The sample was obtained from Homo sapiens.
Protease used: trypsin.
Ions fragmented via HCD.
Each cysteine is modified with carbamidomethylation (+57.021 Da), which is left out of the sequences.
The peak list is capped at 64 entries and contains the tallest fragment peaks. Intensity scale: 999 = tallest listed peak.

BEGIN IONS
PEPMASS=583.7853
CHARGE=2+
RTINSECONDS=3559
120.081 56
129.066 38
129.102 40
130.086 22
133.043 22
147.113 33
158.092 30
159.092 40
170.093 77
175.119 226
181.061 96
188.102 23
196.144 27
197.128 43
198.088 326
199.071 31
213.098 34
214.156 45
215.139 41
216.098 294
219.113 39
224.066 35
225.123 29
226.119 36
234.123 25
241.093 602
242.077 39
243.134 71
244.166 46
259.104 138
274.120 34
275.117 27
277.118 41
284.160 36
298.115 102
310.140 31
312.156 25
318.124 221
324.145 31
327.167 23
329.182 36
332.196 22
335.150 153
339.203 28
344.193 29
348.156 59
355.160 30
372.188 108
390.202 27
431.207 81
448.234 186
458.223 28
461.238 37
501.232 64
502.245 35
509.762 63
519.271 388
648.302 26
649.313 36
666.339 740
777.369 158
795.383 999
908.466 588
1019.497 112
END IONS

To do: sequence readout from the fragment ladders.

Given a precursor m/z of 583.7853 and a charge of 2+, the neutral mass equals 1165.556 Da.

y ladder as read from the C-terminus, with water plus a proton (19.018) as the base:
y1 175.119: +156.101 = R
y2 335.150: +160.031 = C(+57.02)
y3 448.234: +113.084 = L/I
y4 519.271: +71.037 = A
y5 666.339: +147.068 = F
y6 795.383: +129.044 = E
y7 908.466: +113.083 = L/I
Delta mass, final y ion to intact peptide (MH+): 258.10 = maybe E + E

b ions read from the N-terminal end; the starting point is a proton (1.007):
b2 259.104: +258.097 = maybe E + E
b3 372.188: +113.084 = L/I
b4 501.232: +129.044 = E
b5 648.302: +147.070 = F

What the steps support is {258.097}LEFALCR; they leave the rest open. Leu and Ile weigh the same, so both are written L.

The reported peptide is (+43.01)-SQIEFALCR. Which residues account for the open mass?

(+43.01)-SQ weighs 258.096, for the gap of 258.097.
The peptide's calculated mass is 1165.555 Da.

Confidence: 99%
Identified fragments: y1 (175.119) | y2 (335.150) | y3 (448.234) | y4 (519.271) | y5 (666.339) | y6 (795.383) | y7 (908.466) | b2 (259.104) | b3 (372.188) | b4 (501.232) | b5 (648.302) | y1-NH3 (158.092) | y2-NH3 (318.124) | y3-NH3 (431.207) | y4-NH3 (502.245) | y5-NH3 (649.313) | y6-H2O (777.369) | y8-NH3 (1019.497) | y8-H2O^2 (509.762) | b2-H2O (241.093) | b2-NH3 (242.077) | b3-NH3 (355.160) | a3 (344.193) | int(IE-CO) (215.139) | int(FA) (219.113) | int(IE-H2O) (225.123) | int(IE) (243.134) | int(LC) (274.120) | int(EF) (277.118) | int(FAL) (332.196) | int(EFA) (348.156) | int(IEF) (390.202) | int(IEFA) (461.238) | F immonium (120.081) | C(cam) immonium (133.043)